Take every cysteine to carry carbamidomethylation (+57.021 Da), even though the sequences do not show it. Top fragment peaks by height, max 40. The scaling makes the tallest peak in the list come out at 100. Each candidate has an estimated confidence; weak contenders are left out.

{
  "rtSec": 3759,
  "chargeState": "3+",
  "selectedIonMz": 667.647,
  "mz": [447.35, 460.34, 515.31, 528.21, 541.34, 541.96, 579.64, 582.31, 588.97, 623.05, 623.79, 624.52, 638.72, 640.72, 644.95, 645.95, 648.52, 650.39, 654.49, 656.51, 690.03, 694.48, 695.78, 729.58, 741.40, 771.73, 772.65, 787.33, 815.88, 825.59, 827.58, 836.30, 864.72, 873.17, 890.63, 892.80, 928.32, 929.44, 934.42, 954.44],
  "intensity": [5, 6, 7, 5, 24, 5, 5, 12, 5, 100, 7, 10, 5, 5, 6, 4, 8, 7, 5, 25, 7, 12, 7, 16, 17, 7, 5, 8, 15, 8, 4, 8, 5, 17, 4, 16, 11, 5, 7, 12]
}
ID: GHYCALMTLEMAYEIAK [confident]
Modifications: only the fixed ones
Backbone bonds with an ion: 10 of 16
Protein: Ribosomal protein L11, putative (30M24.135, Q586R9)
Stretches of unproven order: G1-L6, M7-T8
Assignments:
mz,ion
460.34,y4
588.97,b10^2
623.05,y5
650.39,y11^2
654.49,b11^2
690.03,b12^2
694.48,y6
825.59,y7
836.30,b14^2
892.80,b15^2
928.32,b16^2
934.42,b8
954.44,y8

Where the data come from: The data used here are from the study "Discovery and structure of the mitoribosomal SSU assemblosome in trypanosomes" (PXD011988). The biological source of the sample is Trypanosoma brucei brucei TREU927. Sample conditions: strain: TREU927; material: affinity-purified mitoribosomal small subunit assembly intermediate. Digestion enzyme: trypsin. Acquisition instrument: LTQ Orbitrap Elite. Fragment masses are of low resolution, good to about 0.5 m/z.